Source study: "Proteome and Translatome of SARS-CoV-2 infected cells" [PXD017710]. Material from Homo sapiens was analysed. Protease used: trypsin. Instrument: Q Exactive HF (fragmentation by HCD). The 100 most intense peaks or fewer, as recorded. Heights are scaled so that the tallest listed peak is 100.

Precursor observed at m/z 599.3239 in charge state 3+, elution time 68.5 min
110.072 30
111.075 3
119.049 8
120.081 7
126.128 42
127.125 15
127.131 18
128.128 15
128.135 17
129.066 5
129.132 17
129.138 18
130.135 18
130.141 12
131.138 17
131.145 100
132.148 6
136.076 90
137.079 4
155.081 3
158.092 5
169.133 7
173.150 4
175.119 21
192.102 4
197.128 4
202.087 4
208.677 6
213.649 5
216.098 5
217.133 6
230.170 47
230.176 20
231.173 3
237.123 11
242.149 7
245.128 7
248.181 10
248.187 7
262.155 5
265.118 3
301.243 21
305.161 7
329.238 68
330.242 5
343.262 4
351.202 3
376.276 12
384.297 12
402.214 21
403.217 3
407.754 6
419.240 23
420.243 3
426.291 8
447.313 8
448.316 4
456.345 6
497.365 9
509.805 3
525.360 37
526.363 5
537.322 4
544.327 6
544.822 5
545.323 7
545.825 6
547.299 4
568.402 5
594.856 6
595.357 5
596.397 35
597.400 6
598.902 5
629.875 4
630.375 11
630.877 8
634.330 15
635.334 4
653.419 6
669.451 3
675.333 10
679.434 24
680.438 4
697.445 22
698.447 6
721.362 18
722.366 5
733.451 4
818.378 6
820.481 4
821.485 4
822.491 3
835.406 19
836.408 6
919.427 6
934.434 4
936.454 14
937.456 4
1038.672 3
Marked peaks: {"131.145": "reporter", "136.076": "Y immonium", "329.238": "b1", "230.170": "intact tag", "126.128": "reporter", "525.360": "b3", "596.397": "b4", "679.434": "b5-H2O", "419.240": "y3", "697.445": "b5", "301.243": "a1", "402.214": "y3-NH3", "175.119": "y1", "835.406": "y7", "130.135": "reporter", "129.138": "reporter", "127.131": "reporter", "721.362": "y6", "129.132": "reporter", "131.138": "reporter", "128.135": "reporter", "634.330": "y5", "127.125": "reporter", "128.128": "reporter", "936.454": "y8", "130.141": "reporter", "237.123": "TY-CO internal", "497.365": "a3", "426.291": "b2", "305.161": "y2-NH3", "120.081": "F immonium", "245.128": "PF internal", "169.133": "PV-CO internal", "919.427": "y8-NH3", "597.400": "b4 M+1", "836.408": "y7 M+1", "818.378": "y7-NH3", "217.133": "PF-CO internal", "132.148": "reporter M+1", "698.447": "b5 M+1", "216.098": "TN internal", "158.092": "y1-NH3", "330.242": "b1 M+1", "526.363": "b3 M+1", "568.402": "a4", "722.366": "y6 M+1", "937.456": "y8 M+1", "197.128": "PV internal", "635.334": "y5 M+1", "137.079": "Y immonium M+1", "547.299": "y4", "680.438": "b5-H2O M+1", "669.451": "a5", "265.118": "TY internal", "231.173": "intact tag M+1", "420.243": "y3 M+1", "403.217": "y3-NH3 M+1"}
Peptide: [TMT6plex]-VPVATYTNSSQPFR (high)
Modifications: a TMT 6/10/11-plex tag on the N-terminus
Formula: C78[13C]4H127N20[15N]O24
Calculated mass: 1794.9467 Da
Error: +1.7 ppm
Protein match: DNA polymerase delta subunit 2 (POLD2, P49005)
Position in protein: 27-40